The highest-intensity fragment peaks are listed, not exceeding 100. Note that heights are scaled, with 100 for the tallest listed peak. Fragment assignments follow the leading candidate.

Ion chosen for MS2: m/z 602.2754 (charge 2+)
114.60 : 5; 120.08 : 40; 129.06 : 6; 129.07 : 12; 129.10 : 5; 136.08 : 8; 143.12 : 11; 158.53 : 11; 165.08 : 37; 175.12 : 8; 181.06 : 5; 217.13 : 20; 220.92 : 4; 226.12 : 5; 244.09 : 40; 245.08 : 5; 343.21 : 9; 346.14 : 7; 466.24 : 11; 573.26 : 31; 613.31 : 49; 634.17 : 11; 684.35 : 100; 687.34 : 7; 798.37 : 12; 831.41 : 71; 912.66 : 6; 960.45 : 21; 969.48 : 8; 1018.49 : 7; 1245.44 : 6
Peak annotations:
ion	m/z
y5	684.35
y6	831.41
y4	613.31
imm F	120.08
b3	244.09
y7	960.45
b2	129.07
y3	466.24
imm Y	136.08
y1	175.12
internal DE	245.08
Likeliest peptide: AGDEFAFQYR
Probability: 0.99
Theoretical neutral mass: 1202.5356 Da; Precursor error: +0.5 ppm; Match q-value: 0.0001; Organism: Escherichia coli; Measured neutral mass: 1202.536 Da; Residues the ladder does not order: A1-G2, Q8-Y9

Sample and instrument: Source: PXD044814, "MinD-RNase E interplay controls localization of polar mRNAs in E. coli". Sample: Escherichia coli. Digest: trypsin. Mass spectrometer: Q Exactive Plus. Peaks come from MaxQuant's processed lists, in which most multiply charged fragments are given as 1+.